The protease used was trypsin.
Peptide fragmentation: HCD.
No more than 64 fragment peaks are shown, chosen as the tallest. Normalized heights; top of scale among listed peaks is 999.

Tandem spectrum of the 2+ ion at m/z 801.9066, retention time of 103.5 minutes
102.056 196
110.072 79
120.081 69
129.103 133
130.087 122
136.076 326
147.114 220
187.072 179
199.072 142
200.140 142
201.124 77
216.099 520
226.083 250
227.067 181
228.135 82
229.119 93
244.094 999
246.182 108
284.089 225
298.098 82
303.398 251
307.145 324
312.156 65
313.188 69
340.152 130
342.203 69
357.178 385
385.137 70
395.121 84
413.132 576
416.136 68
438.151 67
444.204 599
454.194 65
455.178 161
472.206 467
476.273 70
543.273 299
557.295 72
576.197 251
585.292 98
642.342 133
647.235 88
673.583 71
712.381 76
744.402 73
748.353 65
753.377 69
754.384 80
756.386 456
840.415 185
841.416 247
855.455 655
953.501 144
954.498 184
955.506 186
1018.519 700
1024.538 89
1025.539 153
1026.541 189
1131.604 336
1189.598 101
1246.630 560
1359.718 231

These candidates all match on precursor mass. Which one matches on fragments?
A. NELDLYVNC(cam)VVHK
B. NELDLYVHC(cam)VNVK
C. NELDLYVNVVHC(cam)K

The peptide is NELDLYVNVVHC(cam)K (C). Count of matched b and y ions: 13 for A, 13 for B and 16 for C.

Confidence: 99%
Ions assigned: 147.11: y1 +K; 307.15: y2 +C(cam); 444.20: y3 +H; 543.27: y4 +V; 642.34: y5 +V; 756.39: y6 +N; 855.46: y7 +V; 1018.52: y8 +Y; 1131.60: y9 +L; 1246.63: y10 +D; 1359.72: y11 +L; 244.09: b2 +NE; 357.18: b3 +L; 472.21: b4 +D; 585.29: b5 +L; 748.35: b6 +Y; 129.10: y1-H2O; 130.09: y1-NH3; 226.08: b2-H2O; 227.07: b2-NH3; 340.15: b3-NH3; 454.19: b4-H2O; 455.18: b4-NH3; 216.10: a2; 557.30: a5; 201.12: int. LD-CO; 229.12: int. LD; 298.10: int. HC(cam); 313.19: int. VNV; 342.20: int. LDL; 102.06: immonium E; 110.07: immonium H; 136.08: immonium Y